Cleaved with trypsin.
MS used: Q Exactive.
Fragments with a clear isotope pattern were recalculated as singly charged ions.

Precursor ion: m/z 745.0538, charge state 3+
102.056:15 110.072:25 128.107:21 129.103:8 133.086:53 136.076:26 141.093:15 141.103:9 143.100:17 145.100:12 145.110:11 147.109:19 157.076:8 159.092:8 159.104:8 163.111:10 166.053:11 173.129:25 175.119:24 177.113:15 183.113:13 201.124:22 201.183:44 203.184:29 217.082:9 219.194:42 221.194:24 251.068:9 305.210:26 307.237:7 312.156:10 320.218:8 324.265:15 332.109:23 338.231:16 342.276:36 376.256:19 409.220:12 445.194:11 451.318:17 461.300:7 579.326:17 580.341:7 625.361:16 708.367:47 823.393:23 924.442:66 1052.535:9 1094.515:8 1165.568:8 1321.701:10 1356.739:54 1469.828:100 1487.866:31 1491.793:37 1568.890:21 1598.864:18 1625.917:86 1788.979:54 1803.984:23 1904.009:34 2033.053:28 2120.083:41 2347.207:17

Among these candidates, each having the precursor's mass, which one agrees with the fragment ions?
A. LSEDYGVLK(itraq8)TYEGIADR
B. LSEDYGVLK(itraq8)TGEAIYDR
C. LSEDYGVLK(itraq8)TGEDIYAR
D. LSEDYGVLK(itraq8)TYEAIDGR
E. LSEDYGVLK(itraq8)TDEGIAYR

The peptide is LSEDYGVLK(itraq8)TDEGIAYR (E).

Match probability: 99%
Ions assigned: 175.119 (y1+) | 409.220 (y3+) | 579.326 (y5+) | 708.367 (y6+) | 823.393 (y7+) | 924.442 (y8+) | 1356.739 (y9+) | 1469.828 (y10+) | 1568.890 (y11+) | 1625.917 (y12+) | 1788.979 (y13+) | 1904.009 (y14+) | 2033.053 (y15+) | 2120.083 (y16+) | 201.124 (b2+) | 445.194 (b4+) | 183.113 (b2-H2O+) | 312.156 (b3-H2O+) | 173.129 (a2+) | 217.082 (SE internal) | 332.109 (SED internal) | 102.056 (imm. E) | 136.076 (imm. Y) | 305.210 (intact tag)